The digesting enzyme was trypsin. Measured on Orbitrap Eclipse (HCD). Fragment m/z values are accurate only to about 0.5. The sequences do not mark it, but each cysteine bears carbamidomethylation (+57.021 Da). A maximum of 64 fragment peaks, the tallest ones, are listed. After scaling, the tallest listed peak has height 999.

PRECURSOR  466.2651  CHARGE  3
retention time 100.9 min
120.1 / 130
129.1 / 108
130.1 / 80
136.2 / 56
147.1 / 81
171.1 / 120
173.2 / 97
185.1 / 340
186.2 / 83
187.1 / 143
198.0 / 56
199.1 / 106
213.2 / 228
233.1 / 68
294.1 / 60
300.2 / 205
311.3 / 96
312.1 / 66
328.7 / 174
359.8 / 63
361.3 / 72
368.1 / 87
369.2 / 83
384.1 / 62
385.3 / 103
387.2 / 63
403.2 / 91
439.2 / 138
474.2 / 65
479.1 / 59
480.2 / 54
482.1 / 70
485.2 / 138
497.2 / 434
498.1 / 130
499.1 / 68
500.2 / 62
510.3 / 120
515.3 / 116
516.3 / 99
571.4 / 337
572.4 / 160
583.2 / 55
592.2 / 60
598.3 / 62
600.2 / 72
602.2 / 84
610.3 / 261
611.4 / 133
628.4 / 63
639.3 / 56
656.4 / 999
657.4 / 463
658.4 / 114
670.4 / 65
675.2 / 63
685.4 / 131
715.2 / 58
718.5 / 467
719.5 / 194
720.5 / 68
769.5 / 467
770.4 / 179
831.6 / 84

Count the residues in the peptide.
Its length is 12 residues.

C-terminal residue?
Lysine (K)

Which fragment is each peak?
129.1: y1-H2O
147.1: y1
328.7: b6^2
385.3: b7^2 or y3-H2O
403.2: y3
628.4: y5
656.4: b6
657.4: b6+i
670.4: y11^2
769.5: b7
770.4: b7+i

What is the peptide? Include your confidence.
{"GQPDEELKPKKK": 0.98}

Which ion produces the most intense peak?
The ion at m/z 656.4 is b6, corresponding to the first 6 residues (GQPDEE), charge 1+.

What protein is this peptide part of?
Tyrosine--tRNA ligase, cytoplasmic (YARS1, P54577), residues 475 to 486.

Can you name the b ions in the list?
b6 and b7.